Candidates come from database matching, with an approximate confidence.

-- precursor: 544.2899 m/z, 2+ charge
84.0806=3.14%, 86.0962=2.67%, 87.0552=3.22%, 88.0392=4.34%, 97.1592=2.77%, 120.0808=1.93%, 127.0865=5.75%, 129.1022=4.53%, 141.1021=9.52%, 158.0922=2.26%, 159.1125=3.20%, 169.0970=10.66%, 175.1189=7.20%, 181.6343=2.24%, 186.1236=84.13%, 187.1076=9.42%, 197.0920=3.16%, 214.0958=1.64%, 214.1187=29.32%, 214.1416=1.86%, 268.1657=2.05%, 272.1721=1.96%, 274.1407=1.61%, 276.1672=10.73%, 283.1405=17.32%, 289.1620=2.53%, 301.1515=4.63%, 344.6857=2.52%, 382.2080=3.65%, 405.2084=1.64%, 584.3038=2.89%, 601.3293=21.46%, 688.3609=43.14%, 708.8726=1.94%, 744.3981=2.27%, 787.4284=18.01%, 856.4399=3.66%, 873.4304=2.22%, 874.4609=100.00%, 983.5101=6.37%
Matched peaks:
- y1 +R, 175.1189
- y2 +T, 276.1672
- y3 +E, 405.2084
- y5 +PV, 601.3293
- y6 +S, 688.3609
- y6^2+, 344.6857
- y7 +V, 787.4284
- y8 +S, 874.4609
- b2 +NV, 214.1187
- b3 +S, 301.1515
- b6 +VSP, 584.3038
- y1-NH3, 158.0922
- b2-NH3, 197.0920
- b3-H2O, 283.1405
- b4-H2O, 382.2080
- a1, 87.0552
- a2, 186.1236
- int(VS-CO), 159.1125
- int(VS-H2O), 169.0970
- int(VS), 187.1076
- int(SVS), 274.1407
Candidates, best first:
- NVSVSPVETR - 99%
PTMs: none; Elemental formula: C45H78N14O17; Theoretical neutral mass: 1086.5669 Da; Mass error: -1.6 ppm; Measured neutral mass: 1086.565 Da; Stretches of unproven order: N1-V2

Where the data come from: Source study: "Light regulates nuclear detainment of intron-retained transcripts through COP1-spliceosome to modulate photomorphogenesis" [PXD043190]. The sample was obtained from Arabidopsis thaliana. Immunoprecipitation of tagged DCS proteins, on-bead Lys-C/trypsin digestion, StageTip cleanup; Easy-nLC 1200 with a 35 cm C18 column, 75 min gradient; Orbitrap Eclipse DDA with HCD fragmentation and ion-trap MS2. Sample details: genotype: DCS3 overexpression (HA tag); treatment: immunoprecipitation bait DCS3 (HA tag). Digest: trypsin. Fragmentation mode: HCD.